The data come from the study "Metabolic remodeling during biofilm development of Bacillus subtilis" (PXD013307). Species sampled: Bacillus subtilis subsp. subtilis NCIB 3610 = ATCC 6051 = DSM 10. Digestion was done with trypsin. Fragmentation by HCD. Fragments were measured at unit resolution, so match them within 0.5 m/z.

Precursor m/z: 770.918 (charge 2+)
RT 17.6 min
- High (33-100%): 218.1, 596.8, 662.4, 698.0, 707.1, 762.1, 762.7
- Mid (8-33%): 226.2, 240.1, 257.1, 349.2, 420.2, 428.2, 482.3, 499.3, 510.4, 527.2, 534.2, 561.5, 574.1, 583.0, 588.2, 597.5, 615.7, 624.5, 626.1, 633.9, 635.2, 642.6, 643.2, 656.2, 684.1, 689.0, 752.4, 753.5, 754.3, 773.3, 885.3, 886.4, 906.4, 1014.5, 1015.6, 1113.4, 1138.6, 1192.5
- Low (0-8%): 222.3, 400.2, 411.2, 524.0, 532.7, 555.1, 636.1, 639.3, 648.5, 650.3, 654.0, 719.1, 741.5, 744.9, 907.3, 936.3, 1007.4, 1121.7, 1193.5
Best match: KKGNVEIHTNAMAK
Probability correct: 99%
Not ruled out: none found
Modified residues: none
Calculated mass: 1539.8191 Da
Matched intensity: 71%
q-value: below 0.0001
From protein: Dihydrolipoyl dehydrogenase (pdhD, P21880)
Residues: 229-242
Observed mass: 1539.821 Da
Residues whose order the peaks leave open: G3-N4, I7-H8, A13-K14
Annotation: 218.1 [y2], 240.1 [b2-NH3], 257.1 [b2], 349.2 [y3], 400.2 [a4], 411.2 [b4-NH3], 420.2 [y4], 428.2 [b4], 499.3 [a5], 510.4 [b5-NH3], 527.2 [b5], 534.2 [y5], 561.5 [b10++], 596.8 [b11++], 635.2 [y6], 636.1 [y6 isotope], 639.3 [b6-NH3], 656.2 [b6], 662.4 [b12++], 698.0 [b13++ or y13-H2O++], 707.1 [y13++], 741.5 [a7], 752.4 [b7-NH3], 762.1 [prec-H2O++], 762.7 [prec-NH3++], 885.3 [y8], 886.4 [y8 isotope], 906.4 [b8], 907.3 [b8 isotope], 1007.4 [b9], 1014.5 [y9], 1015.6 [y9 isotope], 1113.4 [y10], 1121.7 [b10], 1192.5 [b11], 1193.5 [b11 isotope]